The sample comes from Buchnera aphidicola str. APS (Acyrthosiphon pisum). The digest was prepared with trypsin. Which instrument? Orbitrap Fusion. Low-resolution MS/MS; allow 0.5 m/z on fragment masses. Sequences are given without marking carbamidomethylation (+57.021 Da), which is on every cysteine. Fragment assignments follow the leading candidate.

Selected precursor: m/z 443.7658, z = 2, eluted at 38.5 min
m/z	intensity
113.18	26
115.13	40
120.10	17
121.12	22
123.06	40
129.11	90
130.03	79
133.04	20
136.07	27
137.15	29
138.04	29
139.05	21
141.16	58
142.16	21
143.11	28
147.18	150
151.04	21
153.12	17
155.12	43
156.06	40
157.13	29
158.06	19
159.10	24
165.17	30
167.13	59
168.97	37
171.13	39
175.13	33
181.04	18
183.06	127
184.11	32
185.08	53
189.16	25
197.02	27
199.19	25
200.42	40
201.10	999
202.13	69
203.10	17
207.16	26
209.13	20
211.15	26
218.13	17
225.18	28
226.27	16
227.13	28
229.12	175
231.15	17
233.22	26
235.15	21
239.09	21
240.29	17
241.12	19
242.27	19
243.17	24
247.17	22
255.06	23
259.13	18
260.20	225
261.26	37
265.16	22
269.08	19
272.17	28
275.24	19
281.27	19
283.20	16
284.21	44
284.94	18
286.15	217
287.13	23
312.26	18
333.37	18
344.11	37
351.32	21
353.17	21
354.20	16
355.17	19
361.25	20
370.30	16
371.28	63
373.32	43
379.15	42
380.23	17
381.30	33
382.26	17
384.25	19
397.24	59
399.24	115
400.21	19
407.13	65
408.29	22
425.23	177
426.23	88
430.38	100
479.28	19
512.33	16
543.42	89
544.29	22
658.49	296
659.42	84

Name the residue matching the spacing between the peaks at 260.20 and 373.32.
The spacing comes out at 113.12. That corresponds to leucine or isoleucine (L/I), residue mass 113.08.

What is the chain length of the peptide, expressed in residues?
Peptide length = 8 residues.

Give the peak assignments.
129.11: y(1)-H2O+
147.18: y(1)+
201.10: a(2)+
211.15: b(2)-H2O+
229.12: b(2)+
243.17: y(2)-NH3+
260.20: y(2)+
344.11: b(3)+
373.32: y(3)+
430.38: y(4)+
543.42: y(5)+
544.29: y(5)+ 13C
658.49: y(6)+
659.42: y(6)+ 13C

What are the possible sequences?
DLDLGIIK
Assignment confidence: secure